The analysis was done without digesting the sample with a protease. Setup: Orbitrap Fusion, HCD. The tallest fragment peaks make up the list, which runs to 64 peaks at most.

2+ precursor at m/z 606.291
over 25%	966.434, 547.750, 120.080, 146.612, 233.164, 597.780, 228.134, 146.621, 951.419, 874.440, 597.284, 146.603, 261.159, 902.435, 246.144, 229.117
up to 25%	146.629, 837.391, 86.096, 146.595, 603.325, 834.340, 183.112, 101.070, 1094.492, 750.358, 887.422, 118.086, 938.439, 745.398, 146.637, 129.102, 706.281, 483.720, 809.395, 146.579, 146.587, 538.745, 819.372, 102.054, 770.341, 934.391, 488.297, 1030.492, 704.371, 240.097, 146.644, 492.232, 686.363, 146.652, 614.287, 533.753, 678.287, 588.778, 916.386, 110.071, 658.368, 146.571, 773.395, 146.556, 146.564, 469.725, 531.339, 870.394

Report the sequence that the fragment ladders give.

From precursor m/z 606.291 and charge 2+, the neutral mass comes to 1210.567 Da.

The y ladder begins at 19.018 (water plus a proton) and is read from the C-terminus:
y1 118.086: +99.068 = V
y2 246.144: +128.058 = Q
y? 951.419: +705.275 = an open gap
From the final y ion to the whole peptide (MH+): 260.16 = a gap (could be F + L/I, in either order)

b series, reading in from the N-terminus, initial value a proton (1.007):
b2 261.159: +260.152 = a gap (could be F + L/I, in either order)
b4 488.297: +227.138 = a gap (could be A + R, or L/I + N, or Q + V, in either order)
b5 603.325: +115.028 = D
b6 750.358: +147.033 = M(+15.99)
b7 837.391: +87.033 = S
b8 966.434: +129.043 = E
b9 1094.492: +128.058 = Q
Gap between the last b ion and the whole peptide (MH+, less water): 99.07 = V

Reading, N- to C-terminus: [gap 260.152][gap 227.138]DM(ox)SEQV (unresolved stretches are given as masses).

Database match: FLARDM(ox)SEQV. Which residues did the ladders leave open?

FL accounts for the 260.152 gap (calc. 260.152).
AR accounts for the 227.138 gap (calc. 227.138).
Peptide mass: 1210.565 Da (calculated).

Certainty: very high, 99%
Fragment annotation: 86.096: imm(L/I); 101.070: imm(Q); 102.054: imm(E); 118.086: y1; 120.080: imm(F); 228.134: y2-H2O; 229.117: y2-NH3; 233.164: a2; 246.144: y2; 261.159: b2; 483.720: b8++; 488.297: b4; 538.745: b9-H2O++; 547.750: b9++; 597.284: precursor-H2O++; 597.780: precursor-NH3++; 603.325: b5; 686.363: b6-CH4SO; 750.358: b6; 773.395: b7-CH4SO; 809.395: a7; 837.391: b7; 887.422: y8-CH4SO; 902.435: b8-CH4SO; 934.391: y8-NH3; 938.439: a8; 951.419: y8; 966.434: b8; 1030.492: b9-CH4SO; 1094.492: b9